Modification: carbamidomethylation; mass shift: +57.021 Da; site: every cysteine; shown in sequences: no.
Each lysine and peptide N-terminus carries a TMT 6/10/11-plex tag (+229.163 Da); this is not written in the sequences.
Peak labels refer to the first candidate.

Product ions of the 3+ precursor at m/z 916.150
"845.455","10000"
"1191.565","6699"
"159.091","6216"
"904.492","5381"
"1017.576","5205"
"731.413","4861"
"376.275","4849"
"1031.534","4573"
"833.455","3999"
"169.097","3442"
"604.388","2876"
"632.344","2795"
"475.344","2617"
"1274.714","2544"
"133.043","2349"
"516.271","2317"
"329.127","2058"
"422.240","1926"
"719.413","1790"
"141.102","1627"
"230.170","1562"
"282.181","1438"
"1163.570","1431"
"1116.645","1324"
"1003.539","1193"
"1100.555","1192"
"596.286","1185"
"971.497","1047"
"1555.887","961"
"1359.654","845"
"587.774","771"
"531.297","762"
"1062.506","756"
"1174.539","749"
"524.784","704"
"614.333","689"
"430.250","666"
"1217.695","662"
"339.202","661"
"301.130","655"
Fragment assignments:
m/z 133.043: immonium C(cam)
m/z 141.102: PA-CO internal
m/z 159.091: immonium W
m/z 169.097: PA internal
m/z 230.170: cleaved tag
m/z 282.181: PAL internal
m/z 301.130: NW internal
m/z 329.127: CPA internal
m/z 339.202: PALG internal
m/z 376.275: y1
m/z 430.250: b2
m/z 475.344: y2
m/z 531.297: b3
m/z 604.388: y3
m/z 614.333: b4-H2O
m/z 632.344: b4
m/z 719.413: y4
m/z 731.413: b5
m/z 833.455: y5
m/z 845.455: b6
m/z 904.492: y6
m/z 1003.539: a7
m/z 1017.576: y7
m/z 1031.534: b7
m/z 1116.645: y8
m/z 1163.570: a8
m/z 1174.539: b8-NH3
m/z 1191.565: b8
m/z 1217.695: y9
m/z 1274.714: y10
m/z 1359.654: b10
m/z 1555.887: y13
Candidates, best first:
#1 AETTVNWCPALGTVLANDEVK	secure, 99%
Mods: only the fixed ones | Monoisotopic mass: 2745.4413 Da | Explained intensity: 90% | Neutral mass: 2745.428 Da

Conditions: Sample species: Chryseobacterium sp. P567. Recorded for this sample: strain: WX1; material: cells; time: 24 h; medium: doxycycline degradation medium. The digest was prepared with trypsin. Setup: Orbitrap Exploris 480, HCD.